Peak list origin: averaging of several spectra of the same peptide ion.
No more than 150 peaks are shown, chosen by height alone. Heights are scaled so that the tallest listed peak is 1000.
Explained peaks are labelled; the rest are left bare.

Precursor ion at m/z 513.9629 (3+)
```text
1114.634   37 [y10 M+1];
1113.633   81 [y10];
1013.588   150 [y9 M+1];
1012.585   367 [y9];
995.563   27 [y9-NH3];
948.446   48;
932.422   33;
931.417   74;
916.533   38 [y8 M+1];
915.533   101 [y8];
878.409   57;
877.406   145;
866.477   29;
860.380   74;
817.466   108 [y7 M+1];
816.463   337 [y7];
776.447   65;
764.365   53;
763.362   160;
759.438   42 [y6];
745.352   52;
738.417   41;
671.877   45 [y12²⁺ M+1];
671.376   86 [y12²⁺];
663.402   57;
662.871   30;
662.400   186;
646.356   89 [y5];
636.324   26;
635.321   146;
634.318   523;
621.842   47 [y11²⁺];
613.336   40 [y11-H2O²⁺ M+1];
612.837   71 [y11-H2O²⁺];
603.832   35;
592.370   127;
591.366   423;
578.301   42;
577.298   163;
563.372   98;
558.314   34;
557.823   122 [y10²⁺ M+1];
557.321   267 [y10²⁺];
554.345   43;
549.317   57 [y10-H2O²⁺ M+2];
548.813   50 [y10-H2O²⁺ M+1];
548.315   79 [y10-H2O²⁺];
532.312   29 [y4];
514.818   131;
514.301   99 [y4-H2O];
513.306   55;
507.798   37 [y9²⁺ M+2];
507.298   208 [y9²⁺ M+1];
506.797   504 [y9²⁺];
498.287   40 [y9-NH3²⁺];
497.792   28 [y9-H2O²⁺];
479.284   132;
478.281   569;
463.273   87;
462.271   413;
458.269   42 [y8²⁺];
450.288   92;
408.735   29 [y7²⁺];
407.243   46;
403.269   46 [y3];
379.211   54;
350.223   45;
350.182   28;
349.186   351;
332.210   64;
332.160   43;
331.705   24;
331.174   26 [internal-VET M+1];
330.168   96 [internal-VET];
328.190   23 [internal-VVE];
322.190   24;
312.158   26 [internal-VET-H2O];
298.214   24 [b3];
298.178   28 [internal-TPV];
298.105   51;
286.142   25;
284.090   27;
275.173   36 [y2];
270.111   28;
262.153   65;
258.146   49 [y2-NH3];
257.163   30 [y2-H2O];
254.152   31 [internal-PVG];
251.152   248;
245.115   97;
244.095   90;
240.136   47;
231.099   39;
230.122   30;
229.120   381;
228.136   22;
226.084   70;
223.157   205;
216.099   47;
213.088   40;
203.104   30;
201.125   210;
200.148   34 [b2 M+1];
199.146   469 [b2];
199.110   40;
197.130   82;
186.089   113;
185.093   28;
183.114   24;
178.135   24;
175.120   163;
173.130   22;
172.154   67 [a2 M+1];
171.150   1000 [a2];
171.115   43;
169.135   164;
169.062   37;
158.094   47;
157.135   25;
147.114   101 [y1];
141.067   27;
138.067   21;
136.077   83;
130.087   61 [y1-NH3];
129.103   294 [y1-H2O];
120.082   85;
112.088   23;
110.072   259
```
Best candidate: VVVETPVGLNEKQK
Confidence in the match: 0.99
Formula: C68H118N18O22 | Calculated mass: 1538.8668 Da | Explained intensity: 42% | Backbone bonds with an ion: 12 of 13 | Residues whose order the peaks leave open: none

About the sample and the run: Sample species: Escherichia coli. Fragmentation used: HCD.